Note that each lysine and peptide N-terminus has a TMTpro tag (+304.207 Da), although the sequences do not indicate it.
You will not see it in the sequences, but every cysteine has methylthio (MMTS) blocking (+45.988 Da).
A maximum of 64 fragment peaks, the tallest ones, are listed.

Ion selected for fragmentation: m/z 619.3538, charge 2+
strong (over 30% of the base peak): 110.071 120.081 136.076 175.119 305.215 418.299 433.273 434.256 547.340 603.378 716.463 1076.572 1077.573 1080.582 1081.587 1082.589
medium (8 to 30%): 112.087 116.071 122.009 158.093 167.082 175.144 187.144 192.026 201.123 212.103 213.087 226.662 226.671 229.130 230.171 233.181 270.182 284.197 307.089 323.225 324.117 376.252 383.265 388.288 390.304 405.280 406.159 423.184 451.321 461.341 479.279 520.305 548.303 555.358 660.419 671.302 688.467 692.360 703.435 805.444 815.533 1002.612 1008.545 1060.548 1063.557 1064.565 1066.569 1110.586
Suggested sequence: QLGLVVCR
Estimated confidence: near certain
Share of listed intensity explained: 30% | Bond coverage: 7 of 7 | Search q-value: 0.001 | Species: Homo sapiens | Neutral mass: 1236.693 Da | Order taken from the database: none
Matched peaks: 112.087 = imm(R-NH3), 158.093 = y1-NH3, 175.119 = y1, 270.182 = GLV internal, 284.197 = LGL internal, 305.215 = whole tag, 307.089 = y2-NH3, 324.117 = y2, 383.265 = LGLV internal, 405.280 = a1, 406.159 = y3-NH3, 423.184 = y3, 433.273 = b1, 603.378 = b3, 688.467 = a4, 692.360 = y6, 716.463 = b4, 805.444 = y7, 815.533 = b5

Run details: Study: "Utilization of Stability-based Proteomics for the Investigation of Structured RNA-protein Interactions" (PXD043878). Sample species: Homo sapiens. Experimental condition: strain: LNCaP; material: nuclear lysate. Protein cleavage by trypsin. Measured on Orbitrap Exploris 480 (HCD).